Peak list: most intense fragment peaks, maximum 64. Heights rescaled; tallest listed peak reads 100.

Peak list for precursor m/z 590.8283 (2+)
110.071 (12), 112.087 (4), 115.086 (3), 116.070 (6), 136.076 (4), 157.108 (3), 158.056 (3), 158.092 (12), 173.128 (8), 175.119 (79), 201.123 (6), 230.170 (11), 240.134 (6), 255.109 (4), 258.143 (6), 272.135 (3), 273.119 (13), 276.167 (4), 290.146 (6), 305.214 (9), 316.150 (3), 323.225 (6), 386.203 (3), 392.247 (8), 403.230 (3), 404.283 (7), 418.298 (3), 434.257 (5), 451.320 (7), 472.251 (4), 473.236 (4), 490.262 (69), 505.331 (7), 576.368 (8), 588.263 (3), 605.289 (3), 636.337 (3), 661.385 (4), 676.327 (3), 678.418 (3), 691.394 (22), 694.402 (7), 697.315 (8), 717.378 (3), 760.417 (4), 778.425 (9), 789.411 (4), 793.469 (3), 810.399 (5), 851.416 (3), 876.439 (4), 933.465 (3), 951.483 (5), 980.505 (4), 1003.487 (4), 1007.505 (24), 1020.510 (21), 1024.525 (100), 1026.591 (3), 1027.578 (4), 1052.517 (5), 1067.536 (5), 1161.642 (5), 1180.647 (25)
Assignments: 175.119 = y1 | 290.146 = y2 | 403.230 = y3 | 490.262 = y4 | 605.289 = y5 | 676.327 = y6 | 789.411 = y7 | 392.247 = b1 | 505.331 = b2 | 576.368 = b3 | 691.394 = b4 | 778.425 = b5 | 157.108 = y1-H2O | 158.092 = y1-NH3 | 272.135 = y2-H2O | 273.119 = y2-NH3 | 386.203 = y3-NH3 | 472.251 = y4-H2O | 473.236 = y4-NH3 | 588.263 = y5-NH3 | 760.417 = b5-H2O | 1180.647 = parent | 173.128 = int. SL-CO | 201.123 = int. SL | 316.150 = int. DSL | 112.087 = immonium R-NH3 | 305.214 = intact tag
Assignment: (+304.21)-SLADSLDR
Conf.: 99%
Not ruled out: none
Molecular formula: C43[13C]7H86N12[15N]2O18
Theoretical neutral mass: 1179.6420 Da
Precursor mass error: +0.0 ppm
Bonds covered: 7 of 7
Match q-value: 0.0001
Source protein: Exosome complex exonuclease RRP44 (Dis3, Q9CSH3)
Residues: 720-727
Organism: Mus musculus
Residues whose order the peaks leave open: none

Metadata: Sample organism: Mus musculus. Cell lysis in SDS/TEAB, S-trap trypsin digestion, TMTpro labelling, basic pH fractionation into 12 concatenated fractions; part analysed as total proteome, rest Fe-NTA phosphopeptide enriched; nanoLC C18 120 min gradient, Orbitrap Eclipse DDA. Sample details: material: chondrocytes; extract: total protein (unenriched); fraction: 08. Protease: trypsin.